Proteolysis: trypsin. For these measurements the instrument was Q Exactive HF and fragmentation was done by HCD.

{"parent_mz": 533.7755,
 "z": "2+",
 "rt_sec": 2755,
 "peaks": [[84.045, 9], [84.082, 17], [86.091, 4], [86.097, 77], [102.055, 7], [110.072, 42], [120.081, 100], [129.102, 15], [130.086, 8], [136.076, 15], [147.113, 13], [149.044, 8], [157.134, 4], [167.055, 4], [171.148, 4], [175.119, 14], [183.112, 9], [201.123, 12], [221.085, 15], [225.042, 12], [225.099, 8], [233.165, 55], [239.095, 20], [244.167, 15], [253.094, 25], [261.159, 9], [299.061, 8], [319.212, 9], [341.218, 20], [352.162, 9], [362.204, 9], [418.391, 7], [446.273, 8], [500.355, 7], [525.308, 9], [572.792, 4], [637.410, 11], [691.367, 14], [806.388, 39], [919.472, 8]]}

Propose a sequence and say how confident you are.
#1 FLDSELNTK, 0.99

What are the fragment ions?
84.045: immonium E-H2O, 84.082: immonium K-NH3, 86.097: immonium L/I, 102.055: immonium E, 120.081: immonium F, 129.102: y1-H2O, 130.086: y1-NH3, 147.113: y1, 233.165: a2, 261.159: b2, 362.204: y3, 691.367: y6, 806.388: y7, 919.472: y8

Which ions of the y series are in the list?
y1, y3, y6, y7 and y8.

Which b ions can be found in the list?
b2.